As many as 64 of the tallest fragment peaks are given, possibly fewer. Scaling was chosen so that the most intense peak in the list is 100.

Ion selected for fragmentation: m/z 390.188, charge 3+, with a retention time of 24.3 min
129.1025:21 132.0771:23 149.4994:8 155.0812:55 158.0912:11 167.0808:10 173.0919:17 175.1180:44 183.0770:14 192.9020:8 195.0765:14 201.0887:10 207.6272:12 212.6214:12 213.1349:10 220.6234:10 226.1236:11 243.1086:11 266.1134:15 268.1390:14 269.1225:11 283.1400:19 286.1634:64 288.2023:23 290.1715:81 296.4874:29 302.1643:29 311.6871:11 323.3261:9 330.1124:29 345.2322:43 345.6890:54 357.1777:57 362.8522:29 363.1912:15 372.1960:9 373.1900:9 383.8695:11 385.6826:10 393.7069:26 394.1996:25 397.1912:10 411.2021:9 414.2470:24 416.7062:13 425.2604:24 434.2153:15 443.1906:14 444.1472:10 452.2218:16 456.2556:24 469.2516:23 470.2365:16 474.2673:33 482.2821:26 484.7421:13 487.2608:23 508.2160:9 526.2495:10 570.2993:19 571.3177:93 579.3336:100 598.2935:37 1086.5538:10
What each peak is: 175.1180 [y1 +R], 288.2023 [y2 +L], 425.2604 [y3 +H], 213.1349 [y3++], 482.2821 [y4 +G], 579.3336 [y5 +P], 290.1715 [y5++], 484.7421 [y8++ +M[Oxidation]NQ], 201.0887 [b2 +EA], 158.0912 [y1-NH3], 345.6890 [y6-NH3++], 183.0770 [b2-H2O], 330.1124 [b3-H2O], 444.1472 [b4-H2O], 173.0919 [a2], 283.1400 [QPG internal]
Top candidate: EAM[Oxidation]NQPGHLR (firm)
PTMs: oxidation on M3; Chemical formula: C47H77N17O16S; Monoisotopic mass: 1167.5455 Da; Bonds covered: 6 of 9; Observed mass: 1167.542 Da

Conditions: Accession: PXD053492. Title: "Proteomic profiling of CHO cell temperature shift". The sample originates from Cricetulus griseus. Sample conditions: strain: CHO-K1 (monoclonal antibody producing); material: cells; medium: SFM-II; treatment: 37 °C (no shift). Digestion enzyme: trypsin. The spectra come from Orbitrap Eclipse, and fragmentation was by HCD.